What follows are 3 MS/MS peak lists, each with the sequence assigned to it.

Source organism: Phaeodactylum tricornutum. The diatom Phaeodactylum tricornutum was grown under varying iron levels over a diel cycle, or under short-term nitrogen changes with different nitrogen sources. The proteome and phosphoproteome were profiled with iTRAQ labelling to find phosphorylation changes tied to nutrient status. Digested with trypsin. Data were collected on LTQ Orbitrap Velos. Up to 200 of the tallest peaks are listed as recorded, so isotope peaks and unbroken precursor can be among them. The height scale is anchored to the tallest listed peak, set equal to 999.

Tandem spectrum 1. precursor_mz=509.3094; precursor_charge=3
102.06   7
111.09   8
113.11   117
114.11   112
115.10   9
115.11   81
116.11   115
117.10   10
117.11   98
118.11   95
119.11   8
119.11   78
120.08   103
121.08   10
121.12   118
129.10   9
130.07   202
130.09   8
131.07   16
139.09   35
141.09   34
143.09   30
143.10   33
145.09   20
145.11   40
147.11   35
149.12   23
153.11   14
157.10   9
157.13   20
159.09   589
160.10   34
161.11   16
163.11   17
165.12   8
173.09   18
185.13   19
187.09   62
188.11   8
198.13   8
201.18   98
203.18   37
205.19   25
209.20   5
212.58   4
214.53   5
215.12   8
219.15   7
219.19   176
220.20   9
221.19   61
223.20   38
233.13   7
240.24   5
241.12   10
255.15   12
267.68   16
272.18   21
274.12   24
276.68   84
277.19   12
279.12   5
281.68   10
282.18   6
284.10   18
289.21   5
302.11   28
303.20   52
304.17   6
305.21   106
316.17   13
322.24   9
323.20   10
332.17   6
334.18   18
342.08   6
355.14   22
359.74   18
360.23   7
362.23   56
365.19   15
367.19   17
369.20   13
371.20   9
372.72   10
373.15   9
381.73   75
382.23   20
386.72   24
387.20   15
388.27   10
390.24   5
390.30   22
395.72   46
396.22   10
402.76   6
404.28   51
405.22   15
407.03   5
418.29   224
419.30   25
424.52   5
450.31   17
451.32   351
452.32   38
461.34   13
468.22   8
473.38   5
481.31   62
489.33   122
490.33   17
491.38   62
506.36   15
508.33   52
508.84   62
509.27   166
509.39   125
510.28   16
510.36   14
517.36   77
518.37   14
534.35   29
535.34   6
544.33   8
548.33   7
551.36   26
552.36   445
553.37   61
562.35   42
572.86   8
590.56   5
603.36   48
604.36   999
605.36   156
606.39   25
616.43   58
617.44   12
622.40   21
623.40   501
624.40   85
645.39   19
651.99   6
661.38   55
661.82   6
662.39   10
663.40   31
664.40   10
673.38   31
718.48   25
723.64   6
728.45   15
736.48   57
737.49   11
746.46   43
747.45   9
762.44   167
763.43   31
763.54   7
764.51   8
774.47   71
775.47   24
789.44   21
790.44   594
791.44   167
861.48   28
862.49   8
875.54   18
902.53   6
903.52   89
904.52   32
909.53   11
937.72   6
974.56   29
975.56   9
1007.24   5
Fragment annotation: 451.32 [y1 +K[iTRAQ8plex]] | 552.36 [y2 +T] | 276.68 [y2^2+] | 623.40 [y3 +A] | 736.48 [y4 +L] | 418.29 [b1 +[iTRAQ8plex]-L] | 489.33 [b2 +A] | 604.36 [b3 +D] | 790.44 [b4 +W] | 903.52 [b5 +L] | 974.56 [b6 +A] | 534.35 [y2-H2O] | 535.34 [y2-NH3] | 267.68 [y2-H2O^2+] | 303.20 [y3-H2O^2+] | 718.48 [y4-H2O] | 359.74 [y4-H2O^2+] | 360.23 [y4-NH3^2+] | 390.30 [a1] | 461.34 [a2] | 762.44 [a4] | 157.13 [internal LA-CO] | 173.09 [internal AT] | 185.13 [internal LA] | 274.12 [internal DW-CO] | 302.11 [internal DW] | 373.15 [internal ADW] | 159.09 [immonium W] | 305.21 [cleaved tag] | 113.11 [reporter] | 114.11 [reporter] | 115.11 [reporter] | 116.11 [reporter] | 117.11 [reporter] | 118.11 [reporter] | 119.11 [reporter] | 119.11 [reporter] | 121.12 [reporter] | 160.10 [immonium W isotope] | 277.19 [y2^2+ isotope] | 419.30 [b1 isotope] | 452.32 [y1 isotope] | 490.33 [b2 isotope] | 553.37 [y2 isotope] | 605.36 [b3 isotope] | 624.40 [y3 isotope] | 737.49 [y4 isotope] | 791.44 [b4 isotope] | 904.52 [b5 isotope] | 975.56 [b6 isotope]
Top candidate: [iTRAQ8plex]-LADWLATK[iTRAQ8plex]
How sure: confident

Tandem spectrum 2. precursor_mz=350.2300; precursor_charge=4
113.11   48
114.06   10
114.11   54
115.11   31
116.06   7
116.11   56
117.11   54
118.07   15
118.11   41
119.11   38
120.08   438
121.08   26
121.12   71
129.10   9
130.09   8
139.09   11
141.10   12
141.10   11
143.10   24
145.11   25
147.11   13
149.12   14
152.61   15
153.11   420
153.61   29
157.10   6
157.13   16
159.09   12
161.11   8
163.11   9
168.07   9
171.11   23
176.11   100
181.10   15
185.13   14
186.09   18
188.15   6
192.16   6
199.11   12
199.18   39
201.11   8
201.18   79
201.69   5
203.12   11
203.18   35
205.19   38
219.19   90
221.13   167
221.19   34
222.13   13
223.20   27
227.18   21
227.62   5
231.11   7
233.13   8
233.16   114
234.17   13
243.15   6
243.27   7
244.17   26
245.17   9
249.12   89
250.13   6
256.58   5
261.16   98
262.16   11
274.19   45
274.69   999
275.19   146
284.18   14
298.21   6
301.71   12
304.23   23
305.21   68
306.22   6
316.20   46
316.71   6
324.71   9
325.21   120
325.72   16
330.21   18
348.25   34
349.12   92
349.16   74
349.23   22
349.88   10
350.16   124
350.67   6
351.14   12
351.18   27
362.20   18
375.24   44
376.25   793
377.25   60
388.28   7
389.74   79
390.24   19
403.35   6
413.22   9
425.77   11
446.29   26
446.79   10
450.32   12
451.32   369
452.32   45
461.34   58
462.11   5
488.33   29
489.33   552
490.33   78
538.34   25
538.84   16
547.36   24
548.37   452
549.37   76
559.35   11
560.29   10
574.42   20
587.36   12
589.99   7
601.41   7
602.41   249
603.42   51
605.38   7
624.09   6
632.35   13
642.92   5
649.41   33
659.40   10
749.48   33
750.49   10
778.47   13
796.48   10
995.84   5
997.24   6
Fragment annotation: 451.32 [y1 +K[iTRAQ8plex]] | 548.37 [y2 +P] | 274.69 [y2^2+] | 649.41 [y3 +T] | 325.21 [y3^2+] | 796.48 [y4 +F] | 376.25 [b1 +[iTRAQ8plex]-A] | 489.33 [b2 +I] | 602.41 [b3 +L] | 749.48 [b4 +F] | 316.20 [y3-H2O^2+] | 778.47 [y4-H2O] | 389.74 [y4-H2O^2+] | 446.29 [y5-H2O^2+] | 348.25 [a1] | 461.34 [a2] | 574.42 [a3] | 199.18 [internal IL-CO] | 221.13 [internal FT-CO] | 227.18 [internal IL] | 231.11 [internal FT-H2O] | 233.16 [internal LF-CO] | 249.12 [internal FT] | 261.16 [internal LF] | 362.20 [internal LFT] | 305.21 [cleaved tag] | 113.11 [reporter] | 114.11 [reporter] | 115.11 [reporter] | 116.11 [reporter] | 117.11 [reporter] | 118.11 [reporter] | 119.11 [reporter] | 121.12 [reporter] | 222.13 [internal FT-CO isotope] | 234.17 [internal LF-CO isotope] | 250.13 [internal FT isotope] | 262.16 [internal LF isotope] | 275.19 [y2^2+ isotope] | 306.22 [cleaved tag isotope] | 316.71 [y3-H2O^2+ isotope] | 325.72 [y3^2+ isotope] | 377.25 [b1 isotope] | 390.24 [y4-H2O^2+ isotope] | 446.79 [y5-H2O^2+ isotope] | 452.32 [y1 isotope] | 490.33 [b2 isotope] | 549.37 [y2 isotope] | 603.42 [b3 isotope] | 750.49 [b4 isotope]
Top candidate: [iTRAQ8plex]-AILFTPK[iTRAQ8plex]
How sure: confident

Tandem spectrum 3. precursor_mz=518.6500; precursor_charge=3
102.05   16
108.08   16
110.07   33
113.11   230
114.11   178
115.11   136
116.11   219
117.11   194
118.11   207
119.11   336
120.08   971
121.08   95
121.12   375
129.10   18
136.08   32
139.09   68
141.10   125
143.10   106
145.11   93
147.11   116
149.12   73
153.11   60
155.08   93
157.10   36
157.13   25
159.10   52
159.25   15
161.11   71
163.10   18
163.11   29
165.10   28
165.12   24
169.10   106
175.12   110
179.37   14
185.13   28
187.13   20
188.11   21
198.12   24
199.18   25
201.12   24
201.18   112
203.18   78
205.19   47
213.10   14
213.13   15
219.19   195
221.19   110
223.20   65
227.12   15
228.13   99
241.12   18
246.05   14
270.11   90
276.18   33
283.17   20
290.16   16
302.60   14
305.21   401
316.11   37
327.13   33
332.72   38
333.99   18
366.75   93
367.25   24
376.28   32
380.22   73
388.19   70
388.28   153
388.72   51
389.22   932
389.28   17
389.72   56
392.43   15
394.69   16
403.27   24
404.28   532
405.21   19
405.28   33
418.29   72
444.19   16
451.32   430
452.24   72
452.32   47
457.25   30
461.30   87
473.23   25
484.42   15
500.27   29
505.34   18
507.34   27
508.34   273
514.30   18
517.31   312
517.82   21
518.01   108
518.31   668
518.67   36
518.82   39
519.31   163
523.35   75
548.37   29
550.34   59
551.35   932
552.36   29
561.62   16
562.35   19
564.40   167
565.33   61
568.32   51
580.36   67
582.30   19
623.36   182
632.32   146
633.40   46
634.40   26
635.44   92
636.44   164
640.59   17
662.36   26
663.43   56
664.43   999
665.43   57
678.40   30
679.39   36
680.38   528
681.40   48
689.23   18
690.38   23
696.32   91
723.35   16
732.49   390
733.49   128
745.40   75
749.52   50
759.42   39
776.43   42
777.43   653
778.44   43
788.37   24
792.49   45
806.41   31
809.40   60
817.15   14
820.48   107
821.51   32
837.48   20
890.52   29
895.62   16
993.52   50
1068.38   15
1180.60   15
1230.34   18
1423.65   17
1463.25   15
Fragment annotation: 451.32 [y1 +K[iTRAQ8plex]] | 508.34 [y2 +G] | 623.36 [y3 +D] | 680.38 [y4 +G] | 777.43 [y5 +P] | 389.22 [y5^2+] | 890.52 [y6 +L] | 404.28 [b1 +[iTRAQ8plex]-V] | 551.35 [b2 +F] | 664.43 [b3 +L] | 759.42 [y5-H2O] | 380.22 [y5-H2O^2+] | 376.28 [a1] | 523.35 [a2] | 636.44 [a3] | 155.08 [internal PG] | 270.11 [internal PGD] | 305.21 [cleaved tag] | 113.11 [reporter] | 114.11 [reporter] | 115.11 [reporter] | 116.11 [reporter] | 117.11 [reporter] | 118.11 [reporter] | 119.11 [reporter] | 121.12 [reporter] | 389.72 [y5^2+ isotope] | 405.28 [b1 isotope] | 452.32 [y1 isotope] | 665.43 [b3 isotope] | 778.44 [y5 isotope]
Top candidate: [iTRAQ8plex]-VFLLPGDGK[iTRAQ8plex]
How sure: probable